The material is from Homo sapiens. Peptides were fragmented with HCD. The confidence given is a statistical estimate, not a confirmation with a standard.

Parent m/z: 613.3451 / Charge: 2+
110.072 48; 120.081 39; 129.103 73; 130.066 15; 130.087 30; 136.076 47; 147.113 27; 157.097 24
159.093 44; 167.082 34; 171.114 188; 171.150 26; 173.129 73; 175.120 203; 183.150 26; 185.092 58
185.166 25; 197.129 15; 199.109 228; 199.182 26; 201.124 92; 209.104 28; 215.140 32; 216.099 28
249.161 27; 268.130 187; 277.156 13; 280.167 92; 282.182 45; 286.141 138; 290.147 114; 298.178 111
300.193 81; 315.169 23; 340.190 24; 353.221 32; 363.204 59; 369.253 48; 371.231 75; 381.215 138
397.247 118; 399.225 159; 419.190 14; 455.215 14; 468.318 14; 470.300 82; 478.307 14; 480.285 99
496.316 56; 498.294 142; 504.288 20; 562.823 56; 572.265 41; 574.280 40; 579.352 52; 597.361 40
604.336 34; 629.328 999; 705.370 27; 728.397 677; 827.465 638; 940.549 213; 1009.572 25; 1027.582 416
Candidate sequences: {"TPSLVVPLEDR": "99%"}
PTMs: none
Chemical formula: C54H92N14O18
Precursor error: +3.5 ppm
Bonds covered: 9 of 10
Protein match: Leucine-rich repeats and immunoglobulin-like domains protein 1 (LRIG1, Q96JA1)
Residues: 692-702
Protein's organism: Homo sapiens
Measured neutral mass: 1224.676 Da
Peak annotations: 175.120 y1 | 290.147 y2 | 419.190 y3 | 629.328 y5 | 315.169 y5++ | 728.397 y6 | 827.465 y7 | 940.549 y8 | 1027.582 y9 | 562.823 y10++ | 199.109 b2 | 286.141 b3 | 399.225 b4 | 498.294 b5 | 597.361 b6 | 1009.572 y9-H2O | 268.130 b3-H2O | 381.215 b4-H2O | 480.285 b5-H2O | 579.352 b6-H2O | 171.114 a2 | 371.231 a4 | 470.300 a5 | 604.336 p-H2O++ | 157.097 PS-CO internal | 167.082 PS-H2O internal | 173.129 SL-CO internal | 185.092 PS internal | 197.129 VP internal | 201.124 SL internal | 280.167 PSL-H2O internal | 282.182 SLV-H2O internal | 298.178 PSL internal | 300.193 SLV internal | 340.190 PLE internal | 397.247 PSLV internal | 455.215 PLED internal | 496.316 PSLVV internal